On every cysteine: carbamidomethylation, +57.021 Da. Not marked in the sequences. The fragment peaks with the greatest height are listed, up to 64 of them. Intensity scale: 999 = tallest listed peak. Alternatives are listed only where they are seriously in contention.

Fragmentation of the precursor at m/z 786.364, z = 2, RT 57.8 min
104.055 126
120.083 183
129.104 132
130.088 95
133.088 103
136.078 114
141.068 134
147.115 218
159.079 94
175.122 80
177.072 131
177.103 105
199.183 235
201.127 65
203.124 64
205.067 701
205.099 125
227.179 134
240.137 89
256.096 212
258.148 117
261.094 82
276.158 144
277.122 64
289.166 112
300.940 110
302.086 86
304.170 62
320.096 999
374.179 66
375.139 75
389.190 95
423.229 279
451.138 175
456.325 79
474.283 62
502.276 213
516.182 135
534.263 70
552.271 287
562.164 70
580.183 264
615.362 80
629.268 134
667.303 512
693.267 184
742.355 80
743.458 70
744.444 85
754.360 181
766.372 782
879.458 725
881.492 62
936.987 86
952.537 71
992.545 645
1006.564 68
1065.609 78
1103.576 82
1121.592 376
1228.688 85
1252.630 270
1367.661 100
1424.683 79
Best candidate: M[+15.9949]GDMELIVDEFEK
Match confidence: firm
Also possible: none in contention
Molecular formula: C67H106N14O25S2
Theoretical neutral mass: 1570.6895 Da
Share of listed intensity explained: 79%
Bond coverage: 12 of 12
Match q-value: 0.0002
Source protein: ATP synthase subunit delta (atpH, A0A2R7ZYI1)
Location: 88-100
Organism: Carnobacterium divergens
Order not fixed by the main ion series: none
Peak annotations:
147.115 → y1
276.158 → y2
423.229 → y3
552.271 → y4
667.303 → y5
766.372 → y6
879.458 → y7
992.545 → y8
1121.592 → y9
1252.630 → y10
1367.661 → y11
1424.683 → y12
205.067 → b2
320.096 → b3
451.138 → b4
580.183 → b5
693.267 → b6
129.104 → y1-H2O
130.088 → y1-NH3
258.148 → y2-H2O
534.263 → y4-H2O
1103.576 → y9-H2O
141.068 → b2-CH4SO
256.096 → b3-CH4SO
302.086 → b3-H2O
516.182 → b5-CH4SO
629.268 → b6-CH4SO
742.355 → b7-CH4SO
177.072 → a2
754.360 → precursor-CH4SO^2
199.183 → internal-LI-CO
227.179 → internal-LI
261.094 → internal-ME
277.122 → internal-EF
374.179 → internal-MEL
104.055 → immonium M
120.083 → immonium F

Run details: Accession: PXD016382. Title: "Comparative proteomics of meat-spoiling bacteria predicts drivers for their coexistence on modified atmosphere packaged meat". Recorded for this sample: material: bacterial cells; medium: meat simulation medium; time: exponential growth phase. The digestion used trypsin. The peptide ions were fragmented by HCD; the mass spectrometer was Q Exactive HF-X.